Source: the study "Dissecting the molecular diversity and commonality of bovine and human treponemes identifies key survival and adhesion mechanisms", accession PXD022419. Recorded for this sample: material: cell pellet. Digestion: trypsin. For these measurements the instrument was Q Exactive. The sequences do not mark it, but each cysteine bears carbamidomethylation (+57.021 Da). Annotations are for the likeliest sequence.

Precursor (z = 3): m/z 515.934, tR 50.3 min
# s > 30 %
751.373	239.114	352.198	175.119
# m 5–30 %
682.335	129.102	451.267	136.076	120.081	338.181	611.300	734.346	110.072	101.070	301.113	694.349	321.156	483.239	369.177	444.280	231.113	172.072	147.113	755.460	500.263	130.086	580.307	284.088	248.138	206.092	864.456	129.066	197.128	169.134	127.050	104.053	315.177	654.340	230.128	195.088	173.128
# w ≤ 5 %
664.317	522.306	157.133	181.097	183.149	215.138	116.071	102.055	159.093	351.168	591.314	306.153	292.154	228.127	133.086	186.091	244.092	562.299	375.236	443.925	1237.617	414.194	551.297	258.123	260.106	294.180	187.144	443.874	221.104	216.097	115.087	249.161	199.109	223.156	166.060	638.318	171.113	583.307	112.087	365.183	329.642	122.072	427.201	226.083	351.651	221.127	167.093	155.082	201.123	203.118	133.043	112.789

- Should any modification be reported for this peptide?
  The answer is no.

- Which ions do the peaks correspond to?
  175.119 = y1; 338.181 = y2; 451.267 = y3; 580.307 = y4; 694.349 = y5; 751.373 = y6; 864.456 = y7; 654.340 = y11^2+; 239.114 = b2; 352.198 = b3; 483.239 = b4; 611.300 = b5; 306.153 = b5^2+; 682.335 = b6; 321.156 = y2-NH3; 562.299 = y4-H2O; 734.346 = y6-NH3; 221.104 = b2-H2O; 664.317 = b6-H2O; 171.113 = internal-IG; 172.072 = internal-GN; 216.097 = internal-NE-CO; 226.083 = internal-NE-H2O; 244.092 = internal-NE; 260.106 = internal-MQ; 301.113 = internal-GNE; 101.070 = immonium Q; 102.055 = immonium E; 104.053 = immonium M; 110.072 = immonium H; 112.087 = immonium R-NH3; 136.076 = immonium Y

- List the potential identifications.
  1. THLMQAIGNEIYR (99%)

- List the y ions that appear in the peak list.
  y1, y2, y3, y4, y5, y6, y7 and y11.

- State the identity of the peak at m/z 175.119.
  The ion y1 gives the peak at m/z 175.119; it corresponds to the last residue (R), charge 1+.

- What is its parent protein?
  Chromosomal replication initiator protein DnaA (dnaA, A0A0B7GSL8, Treponema phagedenis), residues 168 to 180.

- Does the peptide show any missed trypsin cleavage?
  Count: 0.